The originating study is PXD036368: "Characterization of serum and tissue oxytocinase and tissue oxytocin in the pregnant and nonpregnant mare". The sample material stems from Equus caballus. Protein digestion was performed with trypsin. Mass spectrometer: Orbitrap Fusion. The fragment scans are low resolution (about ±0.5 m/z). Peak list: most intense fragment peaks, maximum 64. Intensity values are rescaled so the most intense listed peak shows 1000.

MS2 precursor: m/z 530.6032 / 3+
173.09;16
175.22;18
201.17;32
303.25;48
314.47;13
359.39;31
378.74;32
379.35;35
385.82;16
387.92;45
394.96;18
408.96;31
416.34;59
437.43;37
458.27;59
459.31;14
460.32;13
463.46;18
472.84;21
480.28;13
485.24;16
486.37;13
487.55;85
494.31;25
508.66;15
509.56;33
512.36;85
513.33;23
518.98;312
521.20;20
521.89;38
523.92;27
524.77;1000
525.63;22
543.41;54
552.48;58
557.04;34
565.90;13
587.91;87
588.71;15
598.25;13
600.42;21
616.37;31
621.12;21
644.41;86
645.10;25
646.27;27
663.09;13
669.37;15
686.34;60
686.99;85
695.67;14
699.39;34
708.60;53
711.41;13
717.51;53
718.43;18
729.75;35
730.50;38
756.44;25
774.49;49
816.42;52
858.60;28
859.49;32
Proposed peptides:
#1 ISMQADAVGTEALQR (0.99)
Modified residues: none | Elemental formula: C65H112N20O24S | Monoisotopic mass: 1588.7879 Da | Precursor error: -0.1 ppm | Matched intensity: 49% | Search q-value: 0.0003 | Protein: Hemoglobin subunit zeta (HBZ1, P13787) | Protein positions: 18-32 | Organism: Equus caballus | Residues whose order the peaks leave open: I1-S2, M3-D6, A7-V8, G9-T10, E11-A12, Q14-R15
Peak identities: 303.25 [y2], 416.34 [y3], 616.37 [y5], 774.49 [y7], 387.92 [y7++], 472.84 [y9++], 201.17 [b2], 646.27 [b6], 816.42 [b8], 587.91 [b12++], 644.41 [b13++], 756.44 [y7-H2O], 487.55 [y4 or b10++], 524.77 [parent-H2O+++]